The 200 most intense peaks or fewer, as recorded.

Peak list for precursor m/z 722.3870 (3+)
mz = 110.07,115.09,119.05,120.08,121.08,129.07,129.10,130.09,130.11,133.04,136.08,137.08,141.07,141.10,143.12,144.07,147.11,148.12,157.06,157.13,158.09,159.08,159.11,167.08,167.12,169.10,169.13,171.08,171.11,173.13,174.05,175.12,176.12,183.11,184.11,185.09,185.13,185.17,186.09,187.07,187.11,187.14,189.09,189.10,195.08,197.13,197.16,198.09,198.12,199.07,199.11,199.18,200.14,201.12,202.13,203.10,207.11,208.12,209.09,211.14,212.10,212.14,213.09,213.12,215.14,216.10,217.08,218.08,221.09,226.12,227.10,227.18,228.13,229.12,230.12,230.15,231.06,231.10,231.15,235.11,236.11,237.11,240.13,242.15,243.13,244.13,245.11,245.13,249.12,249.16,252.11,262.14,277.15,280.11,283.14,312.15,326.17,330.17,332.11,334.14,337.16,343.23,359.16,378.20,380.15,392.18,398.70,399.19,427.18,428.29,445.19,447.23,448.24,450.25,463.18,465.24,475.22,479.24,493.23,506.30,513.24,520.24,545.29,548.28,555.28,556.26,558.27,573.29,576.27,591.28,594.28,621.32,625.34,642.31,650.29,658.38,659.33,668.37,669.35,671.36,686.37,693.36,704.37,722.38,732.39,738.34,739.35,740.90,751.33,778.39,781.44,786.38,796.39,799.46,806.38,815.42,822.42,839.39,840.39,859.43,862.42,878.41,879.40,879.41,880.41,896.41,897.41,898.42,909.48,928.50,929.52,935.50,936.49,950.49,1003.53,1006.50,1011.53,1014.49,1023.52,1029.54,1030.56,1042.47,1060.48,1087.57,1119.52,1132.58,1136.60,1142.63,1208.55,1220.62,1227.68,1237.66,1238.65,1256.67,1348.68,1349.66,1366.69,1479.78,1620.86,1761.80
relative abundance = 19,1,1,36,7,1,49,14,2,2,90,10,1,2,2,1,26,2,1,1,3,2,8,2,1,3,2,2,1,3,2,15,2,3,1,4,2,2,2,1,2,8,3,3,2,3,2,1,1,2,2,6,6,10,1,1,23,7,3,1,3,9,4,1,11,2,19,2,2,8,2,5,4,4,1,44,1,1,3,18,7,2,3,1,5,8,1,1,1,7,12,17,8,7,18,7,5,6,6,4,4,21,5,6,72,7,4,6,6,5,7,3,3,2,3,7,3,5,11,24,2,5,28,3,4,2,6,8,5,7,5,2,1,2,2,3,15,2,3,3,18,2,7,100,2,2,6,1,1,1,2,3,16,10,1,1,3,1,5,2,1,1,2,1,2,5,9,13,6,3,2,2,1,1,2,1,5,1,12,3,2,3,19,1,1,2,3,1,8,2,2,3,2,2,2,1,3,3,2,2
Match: KDDTLIIETINIHNPSVDK
Confidence: firm, 99%
Theoretical neutral mass: 2164.1376 Da | Backbone bonds with an ion: 15 of 18 | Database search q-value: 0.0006 | Neutral mass: 2164.139 Da | Order not fixed by the main ion series: K1-D2, T4-L5, S16-V17
Fragment ions: 110.07 = immonium H, 129.10 = y1-H2O, 130.09 = y1-NH3, 130.11 = y1-H2O 13C, 147.11 = y1, 148.12 = y1 13C, 171.08 = b3-H2O++, 226.12 = b2-H2O, 227.10 = b2-NH3, 244.13 = b2, 245.11 = y2-NH3, 245.13 = b2 13C, 262.14 = y2, 312.15 = DTL-H2O internal, 330.17 = DTL internal, 332.11 = DDT internal, 359.16 = b3, 398.70 = y7++, 399.19 = PSVD internal, 445.19 = DDTL internal, 448.24 = y4, 479.24 = NIHN internal, 545.29 = y5, 555.28 = b5-H2O, 556.26 = b5-NH3, 573.29 = b5, 642.31 = y6-NH3, 658.38 = a6, 659.33 = y6, 686.37 = b6, 778.39 = y7-H2O, 796.39 = y7, 799.46 = b7, 909.48 = y8, 928.50 = b8, 1006.50 = y9-NH3, 1011.53 = b9-H2O, 1023.52 = y9, 1029.54 = b9, 1136.60 = y10, 1142.63 = b10, 1220.62 = y11-NH3, 1237.66 = y11, 1256.67 = b11, 1348.68 = y12-H2O, 1349.66 = y12-NH3, 1366.69 = y12, 1479.78 = y13, 1620.86 = b14

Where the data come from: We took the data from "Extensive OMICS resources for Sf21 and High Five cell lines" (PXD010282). Organisms in this study: Spodoptera frugiperda and Trichoplusia ni. The sample: strain: Sf21; material: cells; extract: tryptic peptides, high pH reversed-phase prefractionated; method: MaxQuant Andromeda peak list, HCD FTMS. The sample was digested using trypsin. Multiply charged fragments may be listed at their singly charged m/z, since the data were charge-deconvoluted.